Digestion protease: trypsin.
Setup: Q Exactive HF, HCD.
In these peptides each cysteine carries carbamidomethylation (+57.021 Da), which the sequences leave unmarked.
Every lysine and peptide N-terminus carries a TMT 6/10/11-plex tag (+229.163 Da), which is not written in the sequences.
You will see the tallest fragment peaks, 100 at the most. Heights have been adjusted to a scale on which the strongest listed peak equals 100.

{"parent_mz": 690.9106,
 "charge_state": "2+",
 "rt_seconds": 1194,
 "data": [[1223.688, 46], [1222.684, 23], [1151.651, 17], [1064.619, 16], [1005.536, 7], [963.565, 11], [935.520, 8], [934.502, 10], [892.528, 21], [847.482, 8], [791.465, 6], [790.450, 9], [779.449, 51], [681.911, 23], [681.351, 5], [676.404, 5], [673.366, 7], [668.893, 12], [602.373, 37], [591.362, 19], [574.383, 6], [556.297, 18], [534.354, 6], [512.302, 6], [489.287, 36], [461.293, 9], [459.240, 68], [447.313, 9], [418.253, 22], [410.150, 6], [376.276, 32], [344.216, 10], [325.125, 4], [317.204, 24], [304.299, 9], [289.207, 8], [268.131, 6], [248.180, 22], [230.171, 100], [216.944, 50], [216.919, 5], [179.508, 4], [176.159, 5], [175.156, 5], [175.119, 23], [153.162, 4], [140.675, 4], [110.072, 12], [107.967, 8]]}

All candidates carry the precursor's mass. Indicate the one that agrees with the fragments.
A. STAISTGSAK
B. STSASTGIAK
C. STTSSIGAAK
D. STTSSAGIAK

(A)

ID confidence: 99%
Peak assignments: 376.276 is y1, 447.313 is y2, 534.354 is y3, 591.362 is y4, 779.449 is y6, 892.528 is y7, 963.565 is y8, 1064.619 is y9, 317.204 is b1, 418.253 is b2, 489.287 is b3, 602.373 is b4, 790.450 is b6, 847.482 is b7, 934.502 is b8, 1005.536 is b9, 289.207 is a1, 461.293 is a3, 681.911 is precursor-H2O++, 230.171 is tag ion